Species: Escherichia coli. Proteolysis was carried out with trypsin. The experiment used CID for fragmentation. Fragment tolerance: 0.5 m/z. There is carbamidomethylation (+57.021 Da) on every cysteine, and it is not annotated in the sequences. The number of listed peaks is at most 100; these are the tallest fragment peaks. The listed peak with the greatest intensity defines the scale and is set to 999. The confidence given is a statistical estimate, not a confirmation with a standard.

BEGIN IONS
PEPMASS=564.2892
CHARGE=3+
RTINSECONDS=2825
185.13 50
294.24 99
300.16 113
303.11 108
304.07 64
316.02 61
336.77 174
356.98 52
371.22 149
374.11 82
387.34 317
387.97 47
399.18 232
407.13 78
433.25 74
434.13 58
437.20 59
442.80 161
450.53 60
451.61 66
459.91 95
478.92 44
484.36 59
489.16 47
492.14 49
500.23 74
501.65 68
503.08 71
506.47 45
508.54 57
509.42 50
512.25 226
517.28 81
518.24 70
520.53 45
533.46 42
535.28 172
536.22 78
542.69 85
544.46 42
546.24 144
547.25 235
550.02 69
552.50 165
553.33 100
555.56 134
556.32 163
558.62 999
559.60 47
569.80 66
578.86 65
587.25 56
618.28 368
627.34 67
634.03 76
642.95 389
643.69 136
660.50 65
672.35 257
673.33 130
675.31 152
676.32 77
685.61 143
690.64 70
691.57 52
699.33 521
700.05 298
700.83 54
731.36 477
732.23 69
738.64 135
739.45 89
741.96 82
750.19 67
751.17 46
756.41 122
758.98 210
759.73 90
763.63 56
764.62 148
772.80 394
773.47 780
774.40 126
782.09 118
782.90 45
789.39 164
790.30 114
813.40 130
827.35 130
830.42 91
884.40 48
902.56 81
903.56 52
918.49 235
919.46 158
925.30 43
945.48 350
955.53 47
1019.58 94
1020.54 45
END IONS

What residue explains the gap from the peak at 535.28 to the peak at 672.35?
Gap of 137.07 observed, consistent with residue mass 137.06 for histidine (H).

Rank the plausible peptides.
FREELNETHQLFK, 0.99

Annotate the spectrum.
294.24 y2 | 535.28 y4 | 672.35 y5 | 336.77 y5(2+) | 773.47 y6 | 387.34 y6(2+) | 902.56 y7 | 433.25 b3 | 675.31 b5 | 789.39 b6 | 918.49 b7 | 459.91 b7(2+) | 1019.58 b8 | 578.86 b9(2+) | 642.95 b10(2+) | 699.33 b11(2+) | 517.28 y4-H2O | 756.41 y6-NH3 | 772.80 b12(2+) or y12(2+) | 558.62 precursor-H2O(3+) | 536.22 y4 isotope | 673.33 y5 isotope | 676.32 b5 isotope | 774.40 y6 isotope | 903.56 y7 isotope | 919.46 b7 isotope | 1020.54 b8 isotope

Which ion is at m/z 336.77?
At m/z 336.77 the ion is y5(2+), which denotes the last 5 residues (HQLFK), charge 2+.

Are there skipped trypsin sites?
1 missed, following R2.

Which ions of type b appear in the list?
b3, b5, b6, b7, b8, b9, b10 and b11.

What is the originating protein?
Probable protease SohB (sohB, P0AG14), residues 247 to 259.